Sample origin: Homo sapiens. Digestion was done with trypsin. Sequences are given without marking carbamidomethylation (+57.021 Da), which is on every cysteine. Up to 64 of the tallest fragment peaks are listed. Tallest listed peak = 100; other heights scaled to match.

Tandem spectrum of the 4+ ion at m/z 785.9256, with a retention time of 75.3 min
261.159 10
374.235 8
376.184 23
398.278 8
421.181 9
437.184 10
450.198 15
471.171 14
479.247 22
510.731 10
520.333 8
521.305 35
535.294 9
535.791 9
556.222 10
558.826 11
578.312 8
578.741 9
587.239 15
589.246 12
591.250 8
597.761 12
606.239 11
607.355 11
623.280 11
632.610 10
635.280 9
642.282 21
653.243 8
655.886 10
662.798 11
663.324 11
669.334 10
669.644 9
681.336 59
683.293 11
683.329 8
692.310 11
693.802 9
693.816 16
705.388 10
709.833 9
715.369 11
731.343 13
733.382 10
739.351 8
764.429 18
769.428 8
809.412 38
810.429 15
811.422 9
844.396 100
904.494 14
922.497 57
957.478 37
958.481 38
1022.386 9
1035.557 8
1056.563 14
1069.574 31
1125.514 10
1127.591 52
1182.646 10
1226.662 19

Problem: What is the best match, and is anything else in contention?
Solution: SAKLFFDLFLSSFQGLLVAVLYCFLNK (99%)

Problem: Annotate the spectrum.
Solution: 261.159: y2, 374.235: y3, 376.184: internal-FDL, 437.184: internal-LYC, 450.198: internal-SSFQ, 471.171: internal-YCF, 479.247: y7^2, 521.305: y4, 535.294: b9^2, 535.791: b9^2 M+1, 681.336: y5, 809.412: b7, 844.396: y6, 904.494: b8-18, 922.497: b8, 957.478: y7, 958.481: y7 M+1, 1056.563: y8, 1069.574: b9, 1127.591: y9, 1182.646: b10, 1226.662: y10

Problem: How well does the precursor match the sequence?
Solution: Theory gives m/z 785.9278; the error is then -2.8 ppm.

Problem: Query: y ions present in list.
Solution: y2, y3, y4, y5, y6, y7, y8, y9 and y10.